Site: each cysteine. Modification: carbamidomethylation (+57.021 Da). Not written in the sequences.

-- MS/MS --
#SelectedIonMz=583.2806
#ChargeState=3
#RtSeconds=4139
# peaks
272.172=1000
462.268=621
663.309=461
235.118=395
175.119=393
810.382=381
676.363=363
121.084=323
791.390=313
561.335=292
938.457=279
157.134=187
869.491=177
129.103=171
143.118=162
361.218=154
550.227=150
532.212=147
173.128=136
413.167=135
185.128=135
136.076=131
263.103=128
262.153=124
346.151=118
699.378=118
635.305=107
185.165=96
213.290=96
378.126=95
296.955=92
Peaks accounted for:
  175.119 y1 +R
  262.153 y2 +S
  361.218 y3 +V
  462.268 y4 +T
  561.335 y5 +V
  676.363 y6 +D
  791.390 y7 +D
  938.457 y8 +F
  235.118 b2 +HP
  550.227 b5 +EAD
  663.309 b6 +I
  810.382 b7 +F
  346.151 b3-H2O
  532.212 b5-H2O
  263.103 internal FD
  413.167 internal PEAD
Peptide matches:
#1 HPEADIFFDDVTVSR, probability 70%
#2 HPEADLFFDDVTVSR, probability 30%

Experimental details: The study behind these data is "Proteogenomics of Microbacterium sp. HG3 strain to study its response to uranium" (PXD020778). The sample comes from Microbacterium sp. Conditions of this sample: strain: HG3. For digestion, trypsin was used. Measured on Q Exactive HF.